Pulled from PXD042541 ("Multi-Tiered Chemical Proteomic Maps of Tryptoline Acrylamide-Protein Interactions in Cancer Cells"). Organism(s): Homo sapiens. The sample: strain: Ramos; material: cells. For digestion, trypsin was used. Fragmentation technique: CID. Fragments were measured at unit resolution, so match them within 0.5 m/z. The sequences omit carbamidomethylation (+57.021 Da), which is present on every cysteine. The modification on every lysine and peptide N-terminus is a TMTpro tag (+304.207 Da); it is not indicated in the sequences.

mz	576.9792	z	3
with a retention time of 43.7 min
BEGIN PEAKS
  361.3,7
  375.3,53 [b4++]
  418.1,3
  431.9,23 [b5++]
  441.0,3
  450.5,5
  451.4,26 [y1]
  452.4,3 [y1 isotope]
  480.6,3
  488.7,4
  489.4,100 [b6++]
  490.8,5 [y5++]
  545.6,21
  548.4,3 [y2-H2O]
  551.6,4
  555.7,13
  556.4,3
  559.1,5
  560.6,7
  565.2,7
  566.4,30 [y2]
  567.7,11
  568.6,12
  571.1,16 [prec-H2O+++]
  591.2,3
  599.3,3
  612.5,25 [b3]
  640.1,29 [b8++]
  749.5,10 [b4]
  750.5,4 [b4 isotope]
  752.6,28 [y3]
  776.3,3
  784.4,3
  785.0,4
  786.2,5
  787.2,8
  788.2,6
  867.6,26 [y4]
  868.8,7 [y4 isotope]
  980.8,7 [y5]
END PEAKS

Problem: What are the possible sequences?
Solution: GSYHLDWDK (secure)

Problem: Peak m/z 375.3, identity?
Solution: What appears at m/z 375.3 is b4++, namely the first 4 residues (GSYH), charge 2+.